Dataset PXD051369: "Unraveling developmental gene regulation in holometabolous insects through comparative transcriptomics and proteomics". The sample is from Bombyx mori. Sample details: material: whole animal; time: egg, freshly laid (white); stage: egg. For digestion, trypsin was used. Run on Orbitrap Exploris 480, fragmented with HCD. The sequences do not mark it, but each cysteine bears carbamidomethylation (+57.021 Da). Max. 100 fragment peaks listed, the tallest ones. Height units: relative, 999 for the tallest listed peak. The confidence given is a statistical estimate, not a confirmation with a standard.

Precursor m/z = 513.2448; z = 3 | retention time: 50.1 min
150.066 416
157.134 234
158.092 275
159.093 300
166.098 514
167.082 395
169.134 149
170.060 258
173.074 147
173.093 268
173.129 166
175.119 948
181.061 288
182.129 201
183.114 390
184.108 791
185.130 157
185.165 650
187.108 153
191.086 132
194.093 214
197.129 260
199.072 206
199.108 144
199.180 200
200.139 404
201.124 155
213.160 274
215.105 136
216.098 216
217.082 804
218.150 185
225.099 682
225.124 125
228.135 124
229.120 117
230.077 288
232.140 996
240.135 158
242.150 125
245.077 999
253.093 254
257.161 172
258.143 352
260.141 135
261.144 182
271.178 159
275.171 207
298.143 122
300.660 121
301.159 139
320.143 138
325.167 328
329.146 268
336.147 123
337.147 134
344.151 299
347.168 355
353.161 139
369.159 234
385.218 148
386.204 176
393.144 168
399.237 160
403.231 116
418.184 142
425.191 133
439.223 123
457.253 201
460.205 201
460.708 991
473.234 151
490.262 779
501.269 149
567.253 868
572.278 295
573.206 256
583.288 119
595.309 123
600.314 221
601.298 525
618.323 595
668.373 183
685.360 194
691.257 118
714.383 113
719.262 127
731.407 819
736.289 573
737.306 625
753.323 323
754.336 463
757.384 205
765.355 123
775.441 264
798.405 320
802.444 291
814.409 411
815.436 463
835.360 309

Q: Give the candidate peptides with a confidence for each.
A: DEVDNYALQSQQK
Match probability: 0.99
Runners-up: none

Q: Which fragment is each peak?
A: 217.082 is a2, 245.077 is b2, 257.161 is y2-18, 258.143 is y2-17, 275.171 is y2, 300.660 is y5-18^2, 329.146 is int. VDN, 344.151 is b3, 385.218 is y3-18, 386.204 is y3-17, 393.144 is int. DNY, 403.231 is y3, 473.234 is y4-17, 490.262 is y4, 600.314 is y5-18, 601.298 is y5-17, 618.323 is y5, 714.383 is y6-17, 719.262 is b6-17, 731.407 is y6, 736.289 is b6, 802.444 is y7

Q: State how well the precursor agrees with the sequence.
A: theoretical_mz=513.2425; error=+4.5 ppm.

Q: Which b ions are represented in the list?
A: b2, b3 and b6.